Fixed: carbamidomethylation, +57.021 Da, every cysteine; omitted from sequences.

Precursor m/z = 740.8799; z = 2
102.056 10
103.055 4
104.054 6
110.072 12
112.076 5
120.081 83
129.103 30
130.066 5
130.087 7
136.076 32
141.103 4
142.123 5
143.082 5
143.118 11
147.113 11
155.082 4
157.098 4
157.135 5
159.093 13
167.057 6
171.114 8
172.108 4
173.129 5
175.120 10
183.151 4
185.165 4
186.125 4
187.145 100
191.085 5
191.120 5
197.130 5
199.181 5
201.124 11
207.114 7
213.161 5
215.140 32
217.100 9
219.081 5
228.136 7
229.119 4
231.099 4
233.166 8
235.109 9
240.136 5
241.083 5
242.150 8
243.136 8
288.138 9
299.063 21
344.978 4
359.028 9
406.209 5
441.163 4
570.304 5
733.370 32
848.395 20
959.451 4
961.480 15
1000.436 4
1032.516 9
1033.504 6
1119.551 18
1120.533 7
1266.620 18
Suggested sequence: TIFSAIDYFFSR[+14.0157] (75%); else other (25%)
Observed mass: 1479.745 Da
Annotation:
120.08  imm F
136.08  imm Y
172.11  y1-NH3
187.15  a2
197.13  b2-H2O
201.12  internal ID-CO
207.11  internal FS-CO
215.14  b2
229.12  internal ID
235.11  internal FS
406.21  y3-NH3
570.30  y4
733.37  y5
848.40  y6
961.48  y7
1032.52  y8
1119.55  y9
1266.62  y10

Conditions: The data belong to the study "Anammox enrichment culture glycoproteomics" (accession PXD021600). Organisms in this study: Candidatus Kuenenia stuttgartensis and Candidatus Brocadia sapporoensis. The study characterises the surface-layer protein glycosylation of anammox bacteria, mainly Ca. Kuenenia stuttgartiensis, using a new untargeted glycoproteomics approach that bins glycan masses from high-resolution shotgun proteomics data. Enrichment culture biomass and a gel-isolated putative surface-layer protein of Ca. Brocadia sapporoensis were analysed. The sample: material: enrichment culture biomass. Cleavage enzyme: trypsin. Precursors were fragmented using HCD; instrument: Q Exactive.